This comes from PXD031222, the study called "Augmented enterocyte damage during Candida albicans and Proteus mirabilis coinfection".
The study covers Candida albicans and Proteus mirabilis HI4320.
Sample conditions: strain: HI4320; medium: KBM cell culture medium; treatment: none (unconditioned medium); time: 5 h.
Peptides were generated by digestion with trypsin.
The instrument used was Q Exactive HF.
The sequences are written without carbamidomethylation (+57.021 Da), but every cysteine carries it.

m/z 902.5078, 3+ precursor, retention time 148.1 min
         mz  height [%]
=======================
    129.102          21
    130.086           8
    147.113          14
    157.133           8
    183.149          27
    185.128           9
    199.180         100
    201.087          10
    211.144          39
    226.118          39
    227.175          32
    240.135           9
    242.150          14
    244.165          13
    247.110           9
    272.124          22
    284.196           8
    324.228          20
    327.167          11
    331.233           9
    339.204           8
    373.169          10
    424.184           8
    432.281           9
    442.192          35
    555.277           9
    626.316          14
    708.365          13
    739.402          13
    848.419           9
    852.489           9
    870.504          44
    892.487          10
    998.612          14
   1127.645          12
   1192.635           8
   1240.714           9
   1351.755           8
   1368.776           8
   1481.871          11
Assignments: 199.18 -> a2 | 870.50 -> y8 | 226.12 -> internal PQ | 442.19 -> internal DPQT | 227.18 -> b2 | 129.10 -> y1-H2O | 626.32 -> internal PQTDIA | 147.11 -> y1 | 242.15 -> internal LQ | 1127.65 -> y10 | 327.17 -> internal PQT | 1481.87 -> y13 | 373.17 -> internal IGSD | 555.28 -> internal PQTDI | 432.28 -> y4 | 185.13 -> internal IA | 1240.71 -> y11 | 331.23 -> y3 | 852.49 -> y8-H2O | 157.13 -> internal IA-CO | 284.20 -> b3 | 1368.78 -> y12 | 1351.76 -> y12-NH3 | 130.09 -> y1-NH3
First choice: LIGSDPQTDIALLQIEKPNNLTAIK (confidence 90%)
Precursor mass error: +0.2 ppm
Intensity explained: 66%
Backbone bonds with an ion: 10 of 24
Source protein: Protease (degQ, B4EXL6)
Position in protein: 136-160
Precursor neutral mass: 2704.502 Da
Residues the ladder does not order: S4-L12, E16-K17, P18-L21, A23-I24
Probably mixed in: EAAIQVSNVAIFNAATGK (2+), giving 201.09 -> b2 | 272.12 -> b3 | 708.37 -> y7 | 892.49 -> y9 | 1192.64 -> y12